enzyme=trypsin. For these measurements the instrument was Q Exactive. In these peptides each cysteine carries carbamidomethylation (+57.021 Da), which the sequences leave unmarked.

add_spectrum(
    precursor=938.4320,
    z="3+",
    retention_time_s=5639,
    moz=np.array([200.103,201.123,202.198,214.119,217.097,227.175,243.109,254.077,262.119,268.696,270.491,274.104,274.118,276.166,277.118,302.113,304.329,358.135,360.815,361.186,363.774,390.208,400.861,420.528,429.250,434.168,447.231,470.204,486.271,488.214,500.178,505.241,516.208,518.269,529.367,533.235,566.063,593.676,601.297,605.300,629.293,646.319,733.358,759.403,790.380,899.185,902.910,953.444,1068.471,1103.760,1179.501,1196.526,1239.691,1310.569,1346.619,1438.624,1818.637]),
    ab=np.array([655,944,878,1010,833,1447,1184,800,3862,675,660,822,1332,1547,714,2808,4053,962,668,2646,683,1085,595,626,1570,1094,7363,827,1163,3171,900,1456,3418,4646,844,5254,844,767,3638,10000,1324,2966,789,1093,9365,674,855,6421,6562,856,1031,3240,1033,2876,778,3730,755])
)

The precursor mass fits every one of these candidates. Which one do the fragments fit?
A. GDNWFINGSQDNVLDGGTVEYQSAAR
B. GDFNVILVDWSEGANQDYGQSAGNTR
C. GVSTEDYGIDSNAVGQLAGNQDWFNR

B. Match counts for b and y ions: 2 for A, 16 for B and 0 for C.

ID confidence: confident
Identified fragments: {"NV internal": 214.119, "IL internal": 227.175, "NQ internal": 243.109, "FN internal": 262.119, "SEG internal": 274.104, "WS internal": 274.118, "y2": 276.166, "b3-H2O": 302.113, "NQD internal": 358.135, "FNV internal": 361.186, "y3": 390.208, "b4": 434.168, "y4": 447.231, "VDWS internal": 488.214, "a5": 505.241, "b5-NH3": 516.208, "y5": 518.269, "b5": 533.235, "y6": 605.300, "b6-NH3": 629.293, "b6": 646.319, "y7": 733.358, "b7": 759.403, "y8": 790.380, "y9": 953.444, "y10": 1068.471, "y11-NH3": 1179.501, "y11": 1196.526, "y12": 1310.569, "y14": 1438.624}